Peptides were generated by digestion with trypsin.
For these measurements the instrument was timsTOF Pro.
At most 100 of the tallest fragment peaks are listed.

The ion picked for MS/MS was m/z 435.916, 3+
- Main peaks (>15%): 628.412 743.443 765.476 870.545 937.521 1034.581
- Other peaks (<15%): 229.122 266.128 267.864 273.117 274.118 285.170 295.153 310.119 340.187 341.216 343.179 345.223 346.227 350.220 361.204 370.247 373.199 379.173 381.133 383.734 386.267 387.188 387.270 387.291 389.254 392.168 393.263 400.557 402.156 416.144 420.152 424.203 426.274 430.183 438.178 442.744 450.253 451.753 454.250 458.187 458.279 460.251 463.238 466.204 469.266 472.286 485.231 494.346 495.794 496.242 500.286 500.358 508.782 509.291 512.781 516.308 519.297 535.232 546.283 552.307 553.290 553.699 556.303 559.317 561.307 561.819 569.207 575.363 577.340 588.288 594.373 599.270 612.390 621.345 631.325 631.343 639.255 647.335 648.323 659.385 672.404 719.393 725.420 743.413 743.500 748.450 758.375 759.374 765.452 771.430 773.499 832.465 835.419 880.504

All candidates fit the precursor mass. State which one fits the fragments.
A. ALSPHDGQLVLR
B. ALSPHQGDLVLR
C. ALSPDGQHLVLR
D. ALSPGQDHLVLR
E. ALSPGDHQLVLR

E (ALSPGDHQLVLR). b and y ions with a match: 7 for A, 7 for B, 7 for C, 7 for D and 9 for E.

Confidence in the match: 99%
Peak labels: y9 at 1034.581, y5 at 628.412, y8 at 937.521, y6 at 765.476, y4 at 500.358, y7 at 880.504, y10++ at 561.307, y9-H2O++ at 508.782, y6-NH3 at 748.450, y3 at 387.270, y10-H2O++ at 552.307, y8++ at 469.266, int GDHQ at 438.178, y3-NH3 at 370.247